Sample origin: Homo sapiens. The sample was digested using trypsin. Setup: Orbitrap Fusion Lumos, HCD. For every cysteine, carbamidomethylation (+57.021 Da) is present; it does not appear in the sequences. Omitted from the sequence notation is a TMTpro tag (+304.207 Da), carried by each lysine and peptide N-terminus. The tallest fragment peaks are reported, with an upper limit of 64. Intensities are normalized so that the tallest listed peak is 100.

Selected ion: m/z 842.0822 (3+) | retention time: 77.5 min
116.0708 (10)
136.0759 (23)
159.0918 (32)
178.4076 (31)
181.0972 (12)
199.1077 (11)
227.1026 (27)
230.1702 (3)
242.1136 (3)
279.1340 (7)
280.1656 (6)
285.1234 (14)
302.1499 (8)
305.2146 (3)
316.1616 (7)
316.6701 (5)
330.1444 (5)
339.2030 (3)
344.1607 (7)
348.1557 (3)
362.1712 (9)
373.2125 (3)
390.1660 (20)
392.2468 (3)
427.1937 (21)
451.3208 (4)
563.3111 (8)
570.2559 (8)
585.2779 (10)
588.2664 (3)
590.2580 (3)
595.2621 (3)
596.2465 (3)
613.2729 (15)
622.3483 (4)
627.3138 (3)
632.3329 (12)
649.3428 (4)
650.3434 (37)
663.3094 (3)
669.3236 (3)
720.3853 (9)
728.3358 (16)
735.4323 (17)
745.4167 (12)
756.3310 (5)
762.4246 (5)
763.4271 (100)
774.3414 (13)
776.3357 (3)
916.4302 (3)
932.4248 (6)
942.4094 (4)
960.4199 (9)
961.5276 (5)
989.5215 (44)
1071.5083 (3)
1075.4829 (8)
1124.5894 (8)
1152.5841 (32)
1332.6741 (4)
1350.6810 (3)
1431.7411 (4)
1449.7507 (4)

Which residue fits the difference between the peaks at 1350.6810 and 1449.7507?
The two peaks differ by 99.0697; this matches valine (V), residue mass 99.0684.

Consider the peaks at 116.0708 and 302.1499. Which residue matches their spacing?
Observed difference: 186.0791. Matching residue: tryptophan (W). Residue mass: 186.0793.

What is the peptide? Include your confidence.
SGNSLPEYPTVPSYPGSGQWP
How sure: very high, 99%

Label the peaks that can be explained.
{"y1": 116.07, "imm. Y": 136.08, "imm. W": 159.09, "int(PT-18)": 181.10, "int(PT)": 199.11, "int(PE)": 227.10, "int(PGS)": 242.11, "y2": 302.15, "tag ion": 305.21, "int(PSY-18)": 330.14, "int(YPT-18)": 344.16, "int(PSY)": 348.16, "int(YPT)": 362.17, "int(PEY)": 390.17, "b1": 392.25, "int(PGSGQ)": 427.19, "b3": 563.31, "int(PEYPT)": 588.27, "y6-18": 613.27, "a4": 622.35, "b4-18": 632.33, "b4": 650.34, "y7": 728.34, "a5": 735.43, "b5-18": 745.42, "b5": 763.43, "y9-18": 960.42, "a7": 961.53, "b7": 989.52, "y10": 1075.48, "a8": 1124.59, "b8": 1152.58, "b10-18": 1332.67, "b10": 1350.68, "b11-18": 1431.74, "b11": 1449.75}

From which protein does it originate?
Secretory carrier-associated membrane protein 4 (SCAMP4, Q969E2), residues 209 to 229.

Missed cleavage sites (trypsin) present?
No missed sites.

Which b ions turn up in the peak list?
b1, b3, b4, b5, b7, b8, b10 and b11.

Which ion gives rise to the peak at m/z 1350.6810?
For m/z 1350.6810, the assignment is b10: the first 10 residues (SGNSLPEYPT), charge 1+.